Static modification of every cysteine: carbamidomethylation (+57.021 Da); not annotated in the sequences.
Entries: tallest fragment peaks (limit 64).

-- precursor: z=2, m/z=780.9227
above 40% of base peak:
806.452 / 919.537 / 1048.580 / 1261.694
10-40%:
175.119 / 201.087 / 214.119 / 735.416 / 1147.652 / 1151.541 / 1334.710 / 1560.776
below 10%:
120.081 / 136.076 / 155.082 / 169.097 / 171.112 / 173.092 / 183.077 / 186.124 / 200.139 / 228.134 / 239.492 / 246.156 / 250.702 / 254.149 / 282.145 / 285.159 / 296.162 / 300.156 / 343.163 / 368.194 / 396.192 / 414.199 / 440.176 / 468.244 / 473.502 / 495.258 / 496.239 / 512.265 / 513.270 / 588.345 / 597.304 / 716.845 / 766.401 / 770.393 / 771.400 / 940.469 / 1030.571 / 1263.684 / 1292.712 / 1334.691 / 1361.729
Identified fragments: y(1) +R at 175.119 | y(2) +A at 246.156 | y(5) +QTI at 588.345 | y(6) +F at 735.416 | y(7) +A at 806.452 | y(8) +L at 919.537 | y(9) +E at 1048.580 | y(10) +V at 1147.652 | y(11) +N at 1261.694 | b(2) +EA at 201.087 | b(3) +V at 300.156 | b(4) +N at 414.199 | b(5) +V at 513.270 | y(9)-18 at 1030.571 | b(2)-18 at 183.077 | b(3)-18 at 282.145 | b(4)-18 at 396.192 | b(5)-18 at 495.258 | b(5)-17 at 496.239 | a(2) at 173.092 | int. AV at 171.112 | int. VN-28 at 186.124 | int. VN at 214.119 | int. NVE at 343.163 | imm(F) at 120.081
Putative peptide: EAVNVELAFQTIAR [very strong]
Formula: C69H113N19O22
Matched intensity: 76%
Cleavages seen: 10 of 13
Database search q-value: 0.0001
Precursor neutral mass: 1559.831 Da

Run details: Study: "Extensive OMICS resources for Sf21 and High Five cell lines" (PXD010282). Species listed for the study: Spodoptera frugiperda and Trichoplusia ni. Experimental condition: strain: High Five; material: cells; extract: tryptic peptides, high pH reversed-phase prefractionated; method: MaxQuant Andromeda peak list, HCD FTMS. Peptides were produced with trypsin as the protease. Peaks come from MaxQuant's processed lists, in which most multiply charged fragments are given as 1+.